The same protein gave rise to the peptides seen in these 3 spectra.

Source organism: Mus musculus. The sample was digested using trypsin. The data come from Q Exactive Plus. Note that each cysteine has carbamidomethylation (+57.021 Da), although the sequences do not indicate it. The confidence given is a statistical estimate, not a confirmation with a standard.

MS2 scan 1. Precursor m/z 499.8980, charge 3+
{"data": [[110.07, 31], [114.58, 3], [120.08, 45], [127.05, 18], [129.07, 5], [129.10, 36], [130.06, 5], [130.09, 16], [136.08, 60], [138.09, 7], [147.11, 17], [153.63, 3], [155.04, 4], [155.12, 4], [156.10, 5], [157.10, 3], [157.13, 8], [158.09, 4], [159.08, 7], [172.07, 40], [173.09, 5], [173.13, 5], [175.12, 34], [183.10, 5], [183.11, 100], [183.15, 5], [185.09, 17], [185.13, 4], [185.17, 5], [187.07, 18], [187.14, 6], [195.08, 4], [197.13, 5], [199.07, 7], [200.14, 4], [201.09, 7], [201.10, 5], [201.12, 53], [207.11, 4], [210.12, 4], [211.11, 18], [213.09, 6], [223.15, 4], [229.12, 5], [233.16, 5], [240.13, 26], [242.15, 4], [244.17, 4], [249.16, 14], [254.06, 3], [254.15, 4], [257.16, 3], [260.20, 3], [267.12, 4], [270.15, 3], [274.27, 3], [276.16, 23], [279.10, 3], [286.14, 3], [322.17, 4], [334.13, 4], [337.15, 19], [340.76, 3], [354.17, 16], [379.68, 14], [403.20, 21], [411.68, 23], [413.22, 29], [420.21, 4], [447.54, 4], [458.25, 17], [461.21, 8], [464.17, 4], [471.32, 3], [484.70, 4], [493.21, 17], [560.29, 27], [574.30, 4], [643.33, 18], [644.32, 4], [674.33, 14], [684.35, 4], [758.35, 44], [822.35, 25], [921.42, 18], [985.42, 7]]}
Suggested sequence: EVGNLYDM[Oxidation]FHTR (0.99)
Labelled peaks: {"imm. Y": 136.08, "a2": 201.12, "imm. F": 120.08, "y6-CH4SO": 758.35, "y1": 175.12, "imm. H": 110.07, "y3": 413.22, "y4": 560.29, "y6": 822.35, "y2": 276.16, "y6²⁺": 411.68, "y7-CH4SO": 921.42, "y5-CH4SO": 643.33, "b2-H2O": 211.11, "y7²⁺": 493.21, "y5²⁺": 354.17, "y6-CH4SO²⁺": 379.68, "y7-CH4SO²⁺": 461.21, "y7": 985.42, "b2": 229.12, "y5-CH4SO²⁺": 322.17, "y7-NH3²⁺": 484.70, "y3²⁺": 207.11, "y1-NH3": 158.09, "b3": 286.14}

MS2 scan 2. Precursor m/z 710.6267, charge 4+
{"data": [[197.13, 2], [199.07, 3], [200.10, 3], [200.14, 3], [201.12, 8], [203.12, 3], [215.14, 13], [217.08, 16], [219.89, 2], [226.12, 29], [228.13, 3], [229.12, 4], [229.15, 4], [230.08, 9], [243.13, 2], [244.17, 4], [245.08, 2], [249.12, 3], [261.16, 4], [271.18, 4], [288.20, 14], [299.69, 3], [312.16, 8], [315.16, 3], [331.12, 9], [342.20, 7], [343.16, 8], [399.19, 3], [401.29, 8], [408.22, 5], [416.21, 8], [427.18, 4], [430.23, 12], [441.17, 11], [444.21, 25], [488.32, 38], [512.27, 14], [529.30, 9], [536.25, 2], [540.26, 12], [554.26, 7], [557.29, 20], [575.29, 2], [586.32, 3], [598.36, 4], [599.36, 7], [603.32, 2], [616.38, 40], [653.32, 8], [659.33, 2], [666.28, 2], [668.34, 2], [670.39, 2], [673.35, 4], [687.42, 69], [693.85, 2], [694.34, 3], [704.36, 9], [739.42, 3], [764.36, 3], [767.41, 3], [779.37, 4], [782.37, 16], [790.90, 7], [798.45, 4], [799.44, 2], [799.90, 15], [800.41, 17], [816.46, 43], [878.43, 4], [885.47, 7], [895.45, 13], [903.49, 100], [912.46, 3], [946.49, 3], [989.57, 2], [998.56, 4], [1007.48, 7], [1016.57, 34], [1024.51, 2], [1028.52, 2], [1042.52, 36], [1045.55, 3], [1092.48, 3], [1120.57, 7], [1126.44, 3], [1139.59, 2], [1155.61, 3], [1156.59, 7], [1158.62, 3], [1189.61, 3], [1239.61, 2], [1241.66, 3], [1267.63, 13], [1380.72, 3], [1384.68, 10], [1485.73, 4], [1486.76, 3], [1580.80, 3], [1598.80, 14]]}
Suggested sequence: LTDNIFLEVLHSTDPQLSEAQSILR (0.99)
Labelled peaks: {"y8": 903.49, "y6": 687.42, "y7": 816.46, "y5": 616.38, "y4": 488.32, "y9": 1016.57, "internal PQ": 226.12, "b4": 444.21, "b5": 557.29, "b7-NH3": 800.41, "internal TD": 217.08, "b14²⁺": 799.90, "b14": 1598.80, "y2": 288.20, "b23-H2O²⁺": 1267.63, "b2": 215.14, "b5-NH3": 540.26, "internal HSTD": 441.17, "a5": 529.30, "internal TDN": 331.12, "internal DN": 230.08, "b6": 704.36, "internal LS": 201.12, "internal DNI": 343.16, "b3-H2O": 312.16, "y3": 401.29, "a4": 416.21, "y5-NH3": 599.36, "y8-H2O": 885.47, "b14-H2O²⁺": 790.90, "internal LEV": 342.20, "y9-H2O": 998.56, "y7-H2O": 798.45, "b4-NH3": 427.18, "y2-NH3": 271.18, "y5-H2O": 598.36, "internal EV": 229.12, "internal IF": 261.16, "b16²⁺": 912.46, "internal AQ": 200.10, "b14-H2O": 1580.80, "y5-H2O²⁺": 299.69, "internal NI": 228.13, "b8": 946.49, "y11": 1241.66, "internal TD-H2O": 199.07, "b10": 1158.62, "b9": 1045.55, "internal NI-CO": 200.14, "internal LE": 243.13, "b9-NH3": 1028.52, "b2-H2O": 197.13, "y6-NH3": 670.39, "y21³⁺": 799.44}

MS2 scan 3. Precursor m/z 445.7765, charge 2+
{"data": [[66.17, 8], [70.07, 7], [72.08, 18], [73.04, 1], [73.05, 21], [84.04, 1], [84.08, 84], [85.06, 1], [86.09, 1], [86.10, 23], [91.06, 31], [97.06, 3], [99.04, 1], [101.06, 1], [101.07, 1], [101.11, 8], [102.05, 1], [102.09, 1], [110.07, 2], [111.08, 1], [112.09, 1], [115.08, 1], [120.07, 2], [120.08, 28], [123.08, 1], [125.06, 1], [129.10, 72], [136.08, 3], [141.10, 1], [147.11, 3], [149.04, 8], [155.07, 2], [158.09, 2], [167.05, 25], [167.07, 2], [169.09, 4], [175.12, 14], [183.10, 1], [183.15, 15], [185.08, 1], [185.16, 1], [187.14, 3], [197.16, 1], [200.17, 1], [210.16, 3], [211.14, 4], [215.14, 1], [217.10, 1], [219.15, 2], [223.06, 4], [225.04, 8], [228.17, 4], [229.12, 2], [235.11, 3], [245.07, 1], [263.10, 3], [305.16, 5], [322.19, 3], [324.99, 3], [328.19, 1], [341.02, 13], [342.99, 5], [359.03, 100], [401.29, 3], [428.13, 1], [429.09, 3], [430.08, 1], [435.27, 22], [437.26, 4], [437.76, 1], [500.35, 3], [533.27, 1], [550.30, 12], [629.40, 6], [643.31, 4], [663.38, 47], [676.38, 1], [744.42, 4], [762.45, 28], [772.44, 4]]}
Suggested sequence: KVLDIFR (0.99)
Labelled peaks: {"imm. K-NH3": 84.08, "y5": 663.38, "y6": 762.45, "imm. F": 120.08, "imm. L/I": 86.10, "y3": 435.27, "imm. V": 72.08, "y1": 175.12, "y4": 550.30, "a1": 101.11, "y2-NH3": 305.16, "precursor-NH3²⁺": 437.26, "b2": 228.17, "b2-NH3": 211.14, "b2-H2O": 210.16, "y2": 322.19, "y1-NH3": 158.09, "internal VLD": 328.19, "a2": 200.17, "imm. R-NH3": 112.09, "y4-NH3": 533.27}

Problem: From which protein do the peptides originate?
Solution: Deoxynucleoside triphosphate triphosphohydrolase SAMHD1 (Samhd1, Q60710).

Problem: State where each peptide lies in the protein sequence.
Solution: KVLDIFR (95-101), EVGNLYDMFHTR (398-409), LTDNIFLEVLHSTDPQLSEAQSILR (465-489).

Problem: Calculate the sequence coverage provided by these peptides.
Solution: 44 of 658 residues (7%).